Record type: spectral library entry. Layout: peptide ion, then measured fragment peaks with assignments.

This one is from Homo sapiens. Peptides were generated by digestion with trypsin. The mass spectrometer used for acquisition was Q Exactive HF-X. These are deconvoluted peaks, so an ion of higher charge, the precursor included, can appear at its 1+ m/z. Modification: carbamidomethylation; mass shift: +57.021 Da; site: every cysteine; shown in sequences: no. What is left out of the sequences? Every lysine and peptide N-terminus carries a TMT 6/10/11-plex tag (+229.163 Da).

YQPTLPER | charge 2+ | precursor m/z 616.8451
110.071 106
112.087 73 imm. R-NH3
116.071 54
136.076 54 imm. Y
158.093 66 y1-NH3
173.150 68
175.119 621 y1
181.097 62
186.153 68
188.160 73
199.108 97
214.202 62
227.103 142
230.171 999 intact tag
244.130 65
341.183 75
351.195 47
365.240 162 a1
366.177 63
376.277 66
384.189 391 y3-NH3
401.215 163 y3
493.298 102 a2
521.293 462 b2
675.368 56
691.399 75 a4
695.373 48 y6-NH3
701.384 54 b4-H2O
712.401 294 y6
719.395 227 b4
785.462 301
804.484 104 a5
832.479 140 b5
840.459 93 y7
1003.523 94
1033.540 47
1058.558 47
1074.559 319
1077.567 531
1232.686 838 precursor
Match confidence: very strong, 99%

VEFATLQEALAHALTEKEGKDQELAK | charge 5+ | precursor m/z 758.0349
101.071 132 imm. Q
110.071 298 imm. H
120.081 106 imm. F
175.119 109
209.104 162 int(AH)
230.171 494 intact tag
242.150 95 int(LQ)
258.109 169 int(QE)
322.188 111 int(LAH)
376.277 131 y1
447.314 85 y2
458.282 143 b2
605.351 186 b3
676.389 370 b4
777.437 622 b5
817.501 118 y5
872.510 284 b6-H2O
890.521 306 b6
1018.580 125 b7
1147.623 206 b8
1218.658 113 b9
1346.808 111 y8
1514.866 725
2019.161 108
2063.204 226 y12
2091.201 129
2115.167 155
2176.286 401 y13
2228.261 167
2247.323 731 y14
2384.382 999 y15
2455.419 573 y16
2568.504 262 y17
2626.488 87
2639.542 288 y18
2768.583 225 y19
2871.604 227
2879.619 186 y20-NH3
2896.643 90 y20
3028.393 521
Match confidence: very strong, 99%

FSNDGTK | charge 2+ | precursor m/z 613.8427
102.055 129
110.071 57
136.076 245
155.082 57
155.126 56
158.093 67
173.092 100
173.150 78
175.119 225
176.160 56
183.077 57
185.093 99
186.153 59
188.160 90
201.087 65
214.141 94
230.171 999 intact tag
246.157 324
251.103 70
255.146 146
272.172 59
345.198 81
349.151 83
349.244 80 a1
376.277 344 y1
377.239 118 b1
477.325 187 y2
490.245 207
534.346 287 y3
547.284 92
605.272 61
693.346 372 b4
738.316 214
850.449 95 y6
883.364 67
997.517 59
1051.535 60
1069.555 503
1226.681 760 precursor
1245.570 80
Match confidence: strong, 95%

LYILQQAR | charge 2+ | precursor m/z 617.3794
101.071 93 imm. Q
110.072 89
119.049 62
120.081 111
133.043 82
136.076 999 imm. Y
158.093 76 y1-NH3
159.092 121
175.119 272 y1
212.103 52
230.171 558 intact tag
242.150 43
248.181 40
277.156 45
315.260 92 a1
343.255 138 b1
359.214 41
376.277 41
446.246 40
473.257 208
506.319 155 b2
609.310 68
619.403 189 b3
631.342 59
659.337 63
678.331 117
696.342 354
728.443 42 y6
732.487 94 b4
781.432 98
787.397 52
791.416 74
809.427 222
860.547 42 b5
891.508 103 y7
944.495 45
972.491 80
1004.592 39
1075.627 147
1077.633 261
Match confidence: very strong, 99%